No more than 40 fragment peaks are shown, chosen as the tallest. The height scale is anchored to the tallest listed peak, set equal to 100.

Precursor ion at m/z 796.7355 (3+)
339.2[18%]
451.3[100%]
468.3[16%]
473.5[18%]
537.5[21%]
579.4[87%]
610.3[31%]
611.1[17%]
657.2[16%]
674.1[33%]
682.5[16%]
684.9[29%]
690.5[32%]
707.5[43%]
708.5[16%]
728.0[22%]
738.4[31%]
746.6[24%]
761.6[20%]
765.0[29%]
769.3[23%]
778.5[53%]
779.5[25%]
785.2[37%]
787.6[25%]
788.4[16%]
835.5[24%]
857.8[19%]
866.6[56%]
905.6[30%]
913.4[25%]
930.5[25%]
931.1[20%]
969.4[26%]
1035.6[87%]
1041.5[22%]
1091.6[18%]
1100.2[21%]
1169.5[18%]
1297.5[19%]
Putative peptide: [Acetyl]-M[Oxidation]EPLQQQQQQQQQQQK[TMTpro] (confidence 99%)
Molecular formula: C92[13C]7H163N29[15N]2O35S; Calculated monoisotopic mass: 2387.1824 Da; Matched intensity: 60%; Backbone bonds with an ion: 12 of 15; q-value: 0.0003; From protein: AT-rich interactive domain-containing protein 3B (ARID3B, Q8IVW6); Organism: Homo sapiens; Precursor neutral mass: 2387.185 Da
Annotated peaks:
  451.3 y1
  579.4 y2
  707.5 y3
  835.5 y4
  1091.6 y6
  610.3 y7^2
  674.1 y8^2
  738.4 y9^2
  866.6 y11^2
  930.5 y12^2
  1035.6 y14^2
  1100.2 y15^2
  657.2 b5
  913.4 b7
  1041.5 b8
  1169.5 b9
  1297.5 b10
  905.6 b14^2
  969.4 b15^2
  708.5 y3 13C

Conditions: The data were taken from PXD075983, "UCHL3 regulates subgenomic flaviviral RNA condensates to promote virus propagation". The sample originates from Homo sapiens. Sample details: strain: HEK293; material: streptavidin pulldown of cell lysate; extract: biotinylated proteins (BASU proximity labelling, streptavidin enrichment); mixed conditions: ZIKV sfRNA-BoxB or control RNA motif, Zika virus or mock infection. Cleavage enzyme: trypsin. Note that the data were acquired on Q Exactive HF with CID fragmentation. Low-resolution MS/MS; allow 0.5 m/z on fragment masses.